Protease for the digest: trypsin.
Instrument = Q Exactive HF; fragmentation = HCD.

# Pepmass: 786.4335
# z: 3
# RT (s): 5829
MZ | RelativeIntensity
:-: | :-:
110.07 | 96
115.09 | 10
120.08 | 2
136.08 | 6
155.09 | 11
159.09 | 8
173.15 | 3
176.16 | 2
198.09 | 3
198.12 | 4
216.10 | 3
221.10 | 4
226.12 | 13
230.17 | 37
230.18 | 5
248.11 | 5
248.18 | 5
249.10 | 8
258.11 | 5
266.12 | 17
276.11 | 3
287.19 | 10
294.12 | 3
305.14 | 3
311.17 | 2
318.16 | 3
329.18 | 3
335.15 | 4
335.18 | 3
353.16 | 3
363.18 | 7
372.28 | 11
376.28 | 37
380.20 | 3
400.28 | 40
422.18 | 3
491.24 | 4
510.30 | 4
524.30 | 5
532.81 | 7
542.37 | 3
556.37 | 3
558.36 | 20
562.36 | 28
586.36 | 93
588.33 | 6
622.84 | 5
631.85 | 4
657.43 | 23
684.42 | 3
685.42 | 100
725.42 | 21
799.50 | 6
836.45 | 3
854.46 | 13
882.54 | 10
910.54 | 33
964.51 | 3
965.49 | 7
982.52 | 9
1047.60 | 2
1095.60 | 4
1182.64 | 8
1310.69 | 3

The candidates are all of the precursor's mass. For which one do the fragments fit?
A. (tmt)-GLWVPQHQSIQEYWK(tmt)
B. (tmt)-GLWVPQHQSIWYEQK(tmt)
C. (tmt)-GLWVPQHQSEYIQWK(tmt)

The answer is (tmt)-GLWVPQHQSIQEYWK(tmt), option A. b and y ions matched: 17 for A, 14 for B and 14 for C.

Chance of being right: 0.99
Ions assigned: b4 685.42 | immonium H 110.07 | b3 586.36 | b2 400.28 | intact tag 230.17 | y1 376.28 | b6 910.54 | y2 562.36 | a4 657.43 | y3 725.42 | a3 558.36 | internal QH 266.12 | y4 854.46 | internal PQ 226.12 | a2 372.28 | a6 882.54 | b1 287.19 | y5 982.52 | y7 1182.64 | immonium W 159.09 | internal PQH 363.18 | y5-NH3 965.49 | b8++ 588.33 | immonium Y 136.08 | b7++ 524.30 | internal QE 258.11 | b9-H2O++ 622.84 | y6 1095.60 | b9++ 631.85 | internal PQHQ 491.24 | internal HQS-H2O 335.15 | internal PQ-CO 198.12 | y4-H2O 836.45 | internal HQS 353.16 | internal QS-H2O 198.09 | internal QSI 329.18 | y8 1310.69 | internal QS 216.10 | y5-H2O 964.51 | internal QSI-H2O 311.17 | b7 1047.60